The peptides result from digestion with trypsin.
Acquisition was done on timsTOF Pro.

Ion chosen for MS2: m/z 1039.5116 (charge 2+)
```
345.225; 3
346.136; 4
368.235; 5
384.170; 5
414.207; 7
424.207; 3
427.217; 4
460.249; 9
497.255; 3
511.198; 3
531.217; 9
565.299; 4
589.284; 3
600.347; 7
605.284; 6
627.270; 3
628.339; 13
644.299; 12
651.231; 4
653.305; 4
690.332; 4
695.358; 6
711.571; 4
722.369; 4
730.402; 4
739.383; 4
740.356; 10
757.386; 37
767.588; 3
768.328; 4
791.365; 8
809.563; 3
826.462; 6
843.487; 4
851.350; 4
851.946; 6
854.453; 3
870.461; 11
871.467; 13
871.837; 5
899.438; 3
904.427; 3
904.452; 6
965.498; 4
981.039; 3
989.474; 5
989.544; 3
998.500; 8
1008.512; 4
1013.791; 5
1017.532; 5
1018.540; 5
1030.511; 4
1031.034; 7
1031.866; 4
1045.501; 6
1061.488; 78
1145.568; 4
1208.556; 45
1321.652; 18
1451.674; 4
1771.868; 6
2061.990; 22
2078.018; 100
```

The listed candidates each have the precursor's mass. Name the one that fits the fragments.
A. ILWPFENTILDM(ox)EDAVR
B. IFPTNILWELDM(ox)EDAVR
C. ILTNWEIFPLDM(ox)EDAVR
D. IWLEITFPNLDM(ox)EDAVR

Selected: C, ILTNWEIFPLDM(ox)EDAVR. Count the b and y ions that match: 4 for A, 4 for B, 11 for C and 4 for D.

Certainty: near certain, 99%
What each peak is: 345.225 [y3+]; 460.249 [y4+]; 531.217 [internal TNWE]; 589.284 [y5+]; 600.347 [a5+]; 628.339 [b5+]; 739.383 [b6-H2O+]; 740.356 [b6-NH3+]; 757.386 [b6+]; 851.350 [y7+]; 870.461 [b7+]; 989.544 [a8+]; 1017.532 [b8+]; 1018.540 [b8+ isotope]; 1030.511 [precursor-H2O++]; 1061.488 [y9+]; 1208.556 [y10+]; 1321.652 [y11+]; 2078.018 [precursor+]